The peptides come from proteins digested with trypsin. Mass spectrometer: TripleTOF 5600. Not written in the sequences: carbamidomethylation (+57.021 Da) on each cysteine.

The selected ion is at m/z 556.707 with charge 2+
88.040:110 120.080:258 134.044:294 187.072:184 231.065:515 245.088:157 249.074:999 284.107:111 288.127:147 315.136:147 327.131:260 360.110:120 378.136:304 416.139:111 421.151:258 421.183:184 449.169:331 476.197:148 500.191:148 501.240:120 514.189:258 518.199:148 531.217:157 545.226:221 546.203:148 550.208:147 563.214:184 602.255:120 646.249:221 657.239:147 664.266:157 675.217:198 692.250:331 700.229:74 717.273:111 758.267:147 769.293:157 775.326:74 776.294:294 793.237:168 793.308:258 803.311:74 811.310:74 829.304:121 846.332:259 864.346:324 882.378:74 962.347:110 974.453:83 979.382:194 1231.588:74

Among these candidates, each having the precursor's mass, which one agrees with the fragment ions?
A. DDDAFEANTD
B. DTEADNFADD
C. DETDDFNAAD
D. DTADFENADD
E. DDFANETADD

E fits best. Matching the b and y ions to the spectrum gives 3 for A, 5 for B, 2 for C, 6 for D and 12 for E.

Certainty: almost certain, 99%
Peaks accounted for: 88.04 -> a1 | 120.08 -> imm. F | 134.04 -> y1 | 187.07 -> internal AD | 231.07 -> b2 | 249.07 -> y2 | 378.14 -> b3 | 421.15 -> y4 | 449.17 -> b4 | 550.21 -> y5 | 563.21 -> b5 | 646.25 -> y6-H2O | 664.27 -> a6 | 675.22 -> b6-NH3 | 692.25 -> b6 | 717.27 -> y7-H2O | 776.29 -> b7-NH3 | 793.31 -> b7 | 846.33 -> b8-H2O | 864.35 -> b8 | 962.35 -> b9-NH3 | 979.38 -> b9